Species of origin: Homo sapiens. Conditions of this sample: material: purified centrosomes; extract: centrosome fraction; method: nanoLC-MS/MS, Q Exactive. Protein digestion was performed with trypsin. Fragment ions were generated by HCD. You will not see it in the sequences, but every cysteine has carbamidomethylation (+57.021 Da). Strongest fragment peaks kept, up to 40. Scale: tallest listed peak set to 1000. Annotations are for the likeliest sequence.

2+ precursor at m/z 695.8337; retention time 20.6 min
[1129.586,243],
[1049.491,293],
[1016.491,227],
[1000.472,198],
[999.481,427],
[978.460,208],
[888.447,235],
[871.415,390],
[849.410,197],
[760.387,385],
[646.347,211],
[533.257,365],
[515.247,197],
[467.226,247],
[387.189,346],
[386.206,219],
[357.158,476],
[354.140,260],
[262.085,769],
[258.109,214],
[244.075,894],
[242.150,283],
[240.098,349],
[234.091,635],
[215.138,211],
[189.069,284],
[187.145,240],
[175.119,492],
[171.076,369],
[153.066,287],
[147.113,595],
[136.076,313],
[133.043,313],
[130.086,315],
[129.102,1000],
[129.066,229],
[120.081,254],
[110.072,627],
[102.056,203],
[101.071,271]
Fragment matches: 147.113 (y1), 533.257 (y4), 646.347 (y5), 760.387 (y6), 888.447 (y7), 1016.491 (y8), 1129.586 (y9), 262.085 (b2), 129.102 (y1-H2O), 130.086 (y1-NH3), 386.206 (y3-H2O), 387.189 (y3-NH3), 515.247 (y4-H2O), 871.415 (y7-NH3), 999.481 (y8-NH3), 244.075 (b2-H2O), 357.158 (b3-H2O), 133.043 (a1), 234.091 (a2), 187.145 (internal TI-CO), 215.138 (internal TI), 240.098 (internal EQ-H2O), 242.150 (internal IQ), 258.109 (internal EQ), 101.071 (Q immonium), 102.056 (E immonium)
Hits:
1. CTIQQNLEQEK [0.99]
Modified residues: only the fixed ones
Formula: C56H95N17O22S
Monoisotopic mass: 1389.6558 Da
Backbone bonds with an ion: 7 of 10
From protein: Centrosomal protein of 152 kDa (CEP152, O94986)
Position in protein: 818-828
Taxon: Homo sapiens
Neutral mass: 1389.653 Da